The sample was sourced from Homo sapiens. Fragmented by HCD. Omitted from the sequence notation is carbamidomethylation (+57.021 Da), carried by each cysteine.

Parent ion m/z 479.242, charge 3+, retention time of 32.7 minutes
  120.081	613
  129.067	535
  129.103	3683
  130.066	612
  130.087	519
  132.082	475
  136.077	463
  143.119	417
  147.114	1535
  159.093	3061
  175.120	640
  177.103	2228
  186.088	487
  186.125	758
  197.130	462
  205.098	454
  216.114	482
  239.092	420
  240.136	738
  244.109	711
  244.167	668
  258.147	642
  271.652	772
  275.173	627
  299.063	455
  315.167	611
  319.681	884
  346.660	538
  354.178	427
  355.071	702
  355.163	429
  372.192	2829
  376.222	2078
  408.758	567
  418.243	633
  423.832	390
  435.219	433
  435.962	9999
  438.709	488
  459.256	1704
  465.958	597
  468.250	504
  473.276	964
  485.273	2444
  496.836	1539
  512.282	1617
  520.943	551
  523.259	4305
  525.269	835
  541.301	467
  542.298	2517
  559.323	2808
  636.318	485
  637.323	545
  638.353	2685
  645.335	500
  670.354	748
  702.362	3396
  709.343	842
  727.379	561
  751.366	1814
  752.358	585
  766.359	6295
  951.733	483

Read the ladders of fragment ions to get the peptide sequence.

In neutral form, the 3+ precursor at m/z 479.242 has a mass of 1434.704 Da.

The y-ion series, read from the C-terminus, with a start of 19.018 (water plus a proton):
y1 147.114: +128.096 = K
y2 275.173: +128.059 = Q
y3 376.222: +101.049 = T
y4 523.259: +147.037 = M(+15.99)
y5 709.343: +186.084 = W
y6 766.359: +57.016 = G
Mass difference, last y ion to MH+: 669.35 = an unread stretch

b ions, from the N-terminus, starting at a proton (1.007):
b2 258.147: +257.140 = a gap that fits E + K, or R + T (order open)
b3 372.192: +114.045 = N
b4 485.273: +113.081 = L/I
b5 542.298: +57.025 = G
b6 670.354: +128.056 = Q
b7 727.379: +57.025 = G

Reading, N- to C-terminus: <257.140>NLGQGWM(+15.99)TQK (unresolved stretches are given as masses). L = Leu or Ile.

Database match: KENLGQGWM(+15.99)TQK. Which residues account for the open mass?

Gap 257.140 -> KE (257.138)
The whole peptide comes to 1434.693 Da, against 1434.704 measured.

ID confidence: near certain, 99%
Peaks accounted for: y(1)-18 (129.103); y(1)-17 (130.087); y(1) (147.114); Imm-W (159.093); int. GQ (186.088); int. GW-28 (216.114); b(2)-18 (240.136); int. GW (244.109); b(2) (258.147); b(5)(2+) (271.652); y(2) (275.173); y(5)-17(2+) (346.660); b(3)-18 (354.178); b(3)-17 (355.163); b(3) (372.192); y(3) (376.222); y(7)-18(2+) (438.709); y(4)-64 (459.256); b(4)-17 (468.250); b(4) (485.273); y(4) (523.259); b(5)-17 (525.269); b(5) (542.298); b(6) (670.354); y(6)-64 (702.362); y(5) (709.343); b(7) (727.379); y(6) (766.359)